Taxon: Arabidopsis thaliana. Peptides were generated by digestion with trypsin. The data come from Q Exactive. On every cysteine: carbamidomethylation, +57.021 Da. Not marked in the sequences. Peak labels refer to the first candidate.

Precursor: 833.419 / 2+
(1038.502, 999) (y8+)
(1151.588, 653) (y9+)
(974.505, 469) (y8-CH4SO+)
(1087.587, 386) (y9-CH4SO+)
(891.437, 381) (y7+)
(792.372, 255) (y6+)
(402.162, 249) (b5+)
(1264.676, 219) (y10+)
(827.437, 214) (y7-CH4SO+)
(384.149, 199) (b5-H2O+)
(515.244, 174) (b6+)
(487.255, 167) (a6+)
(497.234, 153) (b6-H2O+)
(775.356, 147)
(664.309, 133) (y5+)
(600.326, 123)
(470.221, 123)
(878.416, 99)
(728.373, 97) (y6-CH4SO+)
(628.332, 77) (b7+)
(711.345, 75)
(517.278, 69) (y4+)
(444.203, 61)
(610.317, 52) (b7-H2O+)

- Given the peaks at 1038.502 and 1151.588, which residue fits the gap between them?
  Gap: 113.086 | Match: leucine or isoleucine (L/I) | Residue mass: 113.084

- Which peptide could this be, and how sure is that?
  AGGSEILFVQM[Oxidation]QQNK (high)

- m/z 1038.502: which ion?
  m/z 1038.502, ion y8+, the last 8 residues (FVQMQQNK), charge 1+.

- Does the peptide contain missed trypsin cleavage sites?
  There are none.

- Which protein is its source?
  Lycopene epsilon cyclase, chloroplastic (LUT2, Q38932), residues 73 to 87; the same sequence is also encoded elsewhere (other genes: 4).